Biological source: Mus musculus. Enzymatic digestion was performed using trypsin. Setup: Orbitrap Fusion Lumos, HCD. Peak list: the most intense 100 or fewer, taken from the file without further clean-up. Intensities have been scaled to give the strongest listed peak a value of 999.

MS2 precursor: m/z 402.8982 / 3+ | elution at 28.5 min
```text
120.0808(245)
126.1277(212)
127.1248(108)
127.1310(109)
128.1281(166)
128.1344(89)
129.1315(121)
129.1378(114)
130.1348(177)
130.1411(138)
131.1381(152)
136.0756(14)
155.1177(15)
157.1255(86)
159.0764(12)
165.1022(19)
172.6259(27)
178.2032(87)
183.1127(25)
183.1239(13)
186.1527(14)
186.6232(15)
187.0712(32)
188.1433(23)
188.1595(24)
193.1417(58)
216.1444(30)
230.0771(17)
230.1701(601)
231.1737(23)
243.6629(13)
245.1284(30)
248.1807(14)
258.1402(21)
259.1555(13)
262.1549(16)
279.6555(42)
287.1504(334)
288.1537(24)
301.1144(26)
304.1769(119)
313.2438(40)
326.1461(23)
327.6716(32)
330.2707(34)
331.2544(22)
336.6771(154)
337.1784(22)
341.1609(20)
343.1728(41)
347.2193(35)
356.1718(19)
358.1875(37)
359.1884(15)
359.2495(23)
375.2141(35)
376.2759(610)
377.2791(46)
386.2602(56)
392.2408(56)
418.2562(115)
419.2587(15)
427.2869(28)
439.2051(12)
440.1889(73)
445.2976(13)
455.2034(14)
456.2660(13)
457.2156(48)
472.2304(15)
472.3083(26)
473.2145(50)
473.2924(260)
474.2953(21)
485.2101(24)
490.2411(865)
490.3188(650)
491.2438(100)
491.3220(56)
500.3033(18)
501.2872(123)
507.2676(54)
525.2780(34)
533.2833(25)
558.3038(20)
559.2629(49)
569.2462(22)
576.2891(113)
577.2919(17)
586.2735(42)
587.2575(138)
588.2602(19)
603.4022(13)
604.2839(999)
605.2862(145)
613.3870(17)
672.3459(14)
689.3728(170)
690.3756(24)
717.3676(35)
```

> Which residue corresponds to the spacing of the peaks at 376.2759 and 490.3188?
The interval measures 114.0429 and matches asparagine (N), residue mass 114.0429.

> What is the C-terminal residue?
Lysine, K.

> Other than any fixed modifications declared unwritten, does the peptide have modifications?
Yes. What should be reported: a TMT 6/10/11-plex tag on K8.

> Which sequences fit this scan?
FRADNLNK[TMT6plex]
Match confidence: almost certain

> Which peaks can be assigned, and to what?
376.28 y1 +K[TMT6plex]
490.32 y2 +N
603.40 y3 +L
304.18 b2 +FR
375.21 b3 +A
490.24 b4 +D
604.28 b5 +N
717.37 b6 +L
359.25 y1-17
472.31 y2-18
473.29 y2-17
287.15 b2-17
358.19 b3-17
472.23 b4-18
473.21 b4-17
586.27 b5-18
587.26 b5-17
347.22 a3
576.29 a5
689.37 a6
159.08 internal AD-28
187.07 internal AD
230.08 internal DN
301.11 internal ADN
343.17 internal RAD
457.22 internal RADN
120.08 imm(F)
230.17 intact tag
126.13 reporter ion
127.12 reporter ion
127.13 reporter ion
128.13 reporter ion
128.13 reporter ion
129.13 reporter ion
129.14 reporter ion
130.13 reporter ion
130.14 reporter ion
131.14 reporter ion
231.17 intact tag M+1
288.15 b2-17 M+1
359.19 b3-17 M+1
377.28 y1 M+1
474.30 y2-17 M+1
491.24 b4 M+1
491.32 y2 M+1
577.29 a5 M+1
588.26 b5-17 M+1
605.29 b5 M+1
690.38 a6 M+1

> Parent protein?
Serine--tRNA ligase, cytoplasmic (Sars1, P26638), residues 48 to 55.